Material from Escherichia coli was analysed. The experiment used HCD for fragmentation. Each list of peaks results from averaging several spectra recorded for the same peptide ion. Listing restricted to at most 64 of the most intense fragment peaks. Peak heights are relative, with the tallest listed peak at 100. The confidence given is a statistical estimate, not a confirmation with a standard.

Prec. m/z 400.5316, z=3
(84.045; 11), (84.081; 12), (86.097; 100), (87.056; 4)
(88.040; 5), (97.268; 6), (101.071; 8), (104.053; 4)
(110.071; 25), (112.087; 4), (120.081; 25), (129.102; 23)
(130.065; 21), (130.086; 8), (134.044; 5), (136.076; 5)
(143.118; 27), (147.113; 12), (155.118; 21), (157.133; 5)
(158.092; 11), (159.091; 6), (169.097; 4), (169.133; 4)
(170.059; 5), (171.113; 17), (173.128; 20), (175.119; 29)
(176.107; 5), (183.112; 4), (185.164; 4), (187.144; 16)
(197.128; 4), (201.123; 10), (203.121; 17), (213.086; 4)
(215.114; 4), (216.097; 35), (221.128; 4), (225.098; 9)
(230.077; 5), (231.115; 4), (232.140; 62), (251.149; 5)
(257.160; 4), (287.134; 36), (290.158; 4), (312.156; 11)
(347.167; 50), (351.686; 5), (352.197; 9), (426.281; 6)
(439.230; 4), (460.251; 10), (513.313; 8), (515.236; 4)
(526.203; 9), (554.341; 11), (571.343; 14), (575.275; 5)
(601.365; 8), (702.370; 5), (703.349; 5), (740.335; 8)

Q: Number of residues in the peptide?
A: It has 10 residues.

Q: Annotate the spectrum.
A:
175.119 y1
232.140 y2
347.167 y3
460.251 y4
575.275 y5
352.197 b3
439.230 b4
740.335 b6
158.092 y1-NH3
215.114 y2-NH3
197.128 b2-H2O
187.144 a2
225.098 internal-HS
251.149 internal-IH
526.203 internal-HSWD
86.097 immonium L/I
88.040 immonium D
110.071 immonium H
112.087 immonium R-NH3
159.091 immonium W

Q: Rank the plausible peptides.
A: TIHSWDIDGR
P(correct): 0.99

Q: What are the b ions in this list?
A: b3, b4 and b6.